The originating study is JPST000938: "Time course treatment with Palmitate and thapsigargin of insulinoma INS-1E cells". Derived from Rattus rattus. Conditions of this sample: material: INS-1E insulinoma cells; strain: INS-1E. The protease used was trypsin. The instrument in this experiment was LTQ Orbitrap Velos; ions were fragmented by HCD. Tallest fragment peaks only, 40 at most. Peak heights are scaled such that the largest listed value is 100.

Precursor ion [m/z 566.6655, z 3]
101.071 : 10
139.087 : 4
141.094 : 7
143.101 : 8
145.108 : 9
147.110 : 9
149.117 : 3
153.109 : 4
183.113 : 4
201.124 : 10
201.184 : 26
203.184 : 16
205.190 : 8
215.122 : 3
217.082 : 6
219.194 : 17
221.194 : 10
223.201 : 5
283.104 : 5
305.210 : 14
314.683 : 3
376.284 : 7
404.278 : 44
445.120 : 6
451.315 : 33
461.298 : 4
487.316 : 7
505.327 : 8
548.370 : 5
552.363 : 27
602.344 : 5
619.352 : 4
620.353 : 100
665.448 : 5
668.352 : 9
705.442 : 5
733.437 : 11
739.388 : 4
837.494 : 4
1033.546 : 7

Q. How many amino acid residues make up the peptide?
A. The peptide is 10 residues long.

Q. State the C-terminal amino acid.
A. The residue is lysine (K).

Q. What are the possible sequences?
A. [iTRAQ8plex]-VTDLQGDLTK[iTRAQ8plex]
Est. probability: 0.99

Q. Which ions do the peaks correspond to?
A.
- 451.315: y1
- 552.363: y2
- 665.448: y3
- 837.494: y5
- 404.278: b1
- 505.327: b2
- 620.353: b3
- 733.437: b4
- 1033.546: b7
- 487.316: b2-H2O
- 602.344: b3-H2O
- 376.284: a1
- 705.442: a4
- 217.082: int TD
- 101.071: immonium Q
- 305.210: cleaved tag